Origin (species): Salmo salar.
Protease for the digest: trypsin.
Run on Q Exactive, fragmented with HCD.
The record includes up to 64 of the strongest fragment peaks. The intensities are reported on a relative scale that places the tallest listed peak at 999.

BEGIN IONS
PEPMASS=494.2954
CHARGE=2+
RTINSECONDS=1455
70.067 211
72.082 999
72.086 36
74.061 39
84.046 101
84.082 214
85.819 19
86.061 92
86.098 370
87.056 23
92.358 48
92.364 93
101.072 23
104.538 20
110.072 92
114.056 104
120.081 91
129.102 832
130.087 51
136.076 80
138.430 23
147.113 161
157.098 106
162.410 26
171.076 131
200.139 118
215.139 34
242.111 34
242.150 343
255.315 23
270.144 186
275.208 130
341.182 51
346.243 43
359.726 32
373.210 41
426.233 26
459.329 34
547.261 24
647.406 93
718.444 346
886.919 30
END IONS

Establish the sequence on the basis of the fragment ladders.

The neutral mass calculated from the precursor m/z 494.2954 and charge 2+ is 986.576 Da.

y-ion ladder, read starting at the C-terminus, from H2O plus a proton (19.018):
y1 147.113: +128.095 = K
y2 275.208: +128.095 = K
y3 346.243: +71.035 = A
y4 459.329: +113.086 = L/I
y6 647.406: +188.077 = a gap consistent with G + M, or S + T
y7 718.444: +71.038 = A
Interval from the last y ion to the full peptide (MH+): 269.14 = a stretch of undetermined residues

Here is the b series, read from the N-terminus and starting from a proton (1.007):
b1 114.056: +113.049 = A with the terminal +42.01
b2 171.076: +57.020 = G
b3 270.144: +99.068 = V
b4 341.182: +71.038 = A

So far the sequence reads [Acetyl]-AGVA{188.077}LAKK, with masses in place of the unread parts. I and L are not distinguished.

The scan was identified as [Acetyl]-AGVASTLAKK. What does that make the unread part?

188.077 Da is ST, whose residues add up to 188.080.
The peptide's calculated mass is 986.576 Da.

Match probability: 99%
Ions assigned: 72.082 [imm V] | 74.061 [imm T] | 84.082 [imm K-NH3] | 86.061 [a1] | 86.098 [imm L/I] | 114.056 [b1] | 129.102 [y1-H2O] | 130.087 [y1-NH3] | 147.113 [y1] | 157.098 [int(GV)] | 171.076 [b2] | 200.139 [int(AK)] | 215.139 [int(TL)] | 242.150 [a3] | 270.144 [b3] | 275.208 [y2] | 341.182 [b4] | 346.243 [y3] | 359.726 [y7++] | 373.210 [int(ASTL)] | 459.329 [y4] | 647.406 [y6] | 718.444 [y7]